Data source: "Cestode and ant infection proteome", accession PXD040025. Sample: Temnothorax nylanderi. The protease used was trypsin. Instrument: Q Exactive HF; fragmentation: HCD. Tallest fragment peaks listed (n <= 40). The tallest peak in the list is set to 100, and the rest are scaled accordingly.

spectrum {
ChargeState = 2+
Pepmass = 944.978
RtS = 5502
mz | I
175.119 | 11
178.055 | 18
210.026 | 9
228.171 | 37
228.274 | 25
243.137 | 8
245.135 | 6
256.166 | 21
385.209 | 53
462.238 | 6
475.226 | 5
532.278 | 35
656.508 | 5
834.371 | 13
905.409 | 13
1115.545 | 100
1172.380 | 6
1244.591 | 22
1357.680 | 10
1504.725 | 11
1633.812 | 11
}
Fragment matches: 175.119 = y(1) +R, 834.371 = y(8), 905.409 = y(9) +A, 1115.545 = y(11) +PI, 1244.591 = y(12) +E, 1357.680 = y(13) +L, 256.166 = b(2) +(cam)-VV, 385.209 = b(3) +E, 532.278 = b(4) +F, 228.171 = a(2)
Ranking:
1. (cam)-VVEFLEPIASGNNAESR: fair, 70%
2. another sequence or form: speculative, 30%